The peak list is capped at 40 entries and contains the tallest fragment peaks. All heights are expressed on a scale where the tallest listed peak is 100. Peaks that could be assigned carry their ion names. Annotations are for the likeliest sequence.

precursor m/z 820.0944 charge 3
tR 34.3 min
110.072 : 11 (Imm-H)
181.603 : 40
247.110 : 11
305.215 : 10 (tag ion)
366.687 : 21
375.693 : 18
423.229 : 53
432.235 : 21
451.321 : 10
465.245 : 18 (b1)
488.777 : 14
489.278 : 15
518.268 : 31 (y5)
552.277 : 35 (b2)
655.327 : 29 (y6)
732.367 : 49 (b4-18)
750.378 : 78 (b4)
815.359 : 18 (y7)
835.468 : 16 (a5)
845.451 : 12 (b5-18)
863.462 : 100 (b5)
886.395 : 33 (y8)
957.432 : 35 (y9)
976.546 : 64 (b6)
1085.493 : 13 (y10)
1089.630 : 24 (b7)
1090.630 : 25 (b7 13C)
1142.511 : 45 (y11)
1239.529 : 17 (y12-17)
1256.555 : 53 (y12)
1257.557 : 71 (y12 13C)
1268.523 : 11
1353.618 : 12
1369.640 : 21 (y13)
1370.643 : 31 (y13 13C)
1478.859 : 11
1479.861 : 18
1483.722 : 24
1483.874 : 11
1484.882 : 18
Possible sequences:
* (+304.21)-C(+57.02)SPTLLLLNGQAAC(+57.02)HSAQGR | 99%
Modified residues: a TMTpro tag on the N-terminus, carbamidomethylation on C1 and carbamidomethylation on C14
Elemental formula: C96[13C]7H173N31[15N]2O32S2
Calculated monoisotopic mass: 2457.2541 Da
Precursor error: +2.9 ppm
Matched intensity: 73%
Bond coverage: 14 of 19
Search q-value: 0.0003
Protein match: Coatomer subunit epsilon (Cope, O89079)
Position in protein: 212-231
Precursor neutral mass: 2457.261 Da

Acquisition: The sample originates from Mus musculus. Reduction, alkylation, SP3 cleanup, trypsin/Lys-C digestion, TMTpro-16plex labelling, pooling, basic pH reverse-phase fractionation (24 fractions, 12 analysed), stage-tip desalting, LC-MS/MS on Orbitrap Eclipse. Conditions of this sample: multiplex: pooled TMTpro-16plex channels of mixed experimental conditions. Proteins were proteolysed with trypsin. Recorded with HCD fragmentation (instrument: Orbitrap Eclipse).